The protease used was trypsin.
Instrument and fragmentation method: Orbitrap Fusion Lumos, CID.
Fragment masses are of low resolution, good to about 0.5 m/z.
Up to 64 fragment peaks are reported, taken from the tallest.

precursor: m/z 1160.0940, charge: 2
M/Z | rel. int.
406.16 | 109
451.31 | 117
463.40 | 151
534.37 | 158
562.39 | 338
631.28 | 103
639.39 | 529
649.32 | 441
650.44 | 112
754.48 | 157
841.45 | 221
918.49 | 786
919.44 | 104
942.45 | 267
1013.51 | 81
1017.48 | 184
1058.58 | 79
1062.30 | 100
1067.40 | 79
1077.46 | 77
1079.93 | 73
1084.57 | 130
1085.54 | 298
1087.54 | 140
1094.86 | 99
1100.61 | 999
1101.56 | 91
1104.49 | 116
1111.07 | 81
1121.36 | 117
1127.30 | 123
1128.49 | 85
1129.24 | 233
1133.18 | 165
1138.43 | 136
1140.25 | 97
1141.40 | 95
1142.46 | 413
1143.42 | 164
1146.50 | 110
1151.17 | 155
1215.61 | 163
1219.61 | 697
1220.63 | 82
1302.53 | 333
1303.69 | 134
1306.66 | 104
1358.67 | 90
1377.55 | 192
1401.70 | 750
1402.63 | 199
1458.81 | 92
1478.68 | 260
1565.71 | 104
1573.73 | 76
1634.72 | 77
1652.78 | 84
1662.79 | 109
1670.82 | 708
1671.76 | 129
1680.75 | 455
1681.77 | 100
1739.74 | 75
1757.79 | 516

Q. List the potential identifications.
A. [TMTpro]-TGVSPGDVSDSATSDSTK[TMTpro] - 0.99

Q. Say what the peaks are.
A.
451.31,y1 +K[TMTpro]
639.39,y3 +ST
754.48,y4 +D
841.45,y5 +S
942.45,y6 +T
1013.51,y7 +A
1100.61,y8 +S
1215.61,y9 +D
1302.53,y10 +S
1401.70,y11 +V
1573.73,y13 +GD
1670.82,y14 +P
1757.79,y15 +S
406.16,b1 +[TMTpro]-T
463.40,b2 +G
562.39,b3 +V
649.32,b4 +S
918.49,b7 +PGD
1017.48,b8 +V
1104.49,b9 +S
1219.61,b10 +D
1306.66,b11 +S
1377.55,b12 +A
1478.68,b13 +T
1565.71,b14 +S
1680.75,b15 +D
631.28,b4-H2O
1662.79,b15-H2O
534.37,a3 or y2-H2O
1652.78,y14-H2O or a15
1151.17,precursor-H2O²⁺
650.44,b4+i
919.44,b7+i
1101.56,y8+i
1220.63,b10+i
1303.69,y10+i
1402.63,y11+i
1671.76,y14+i
1681.77,b15+i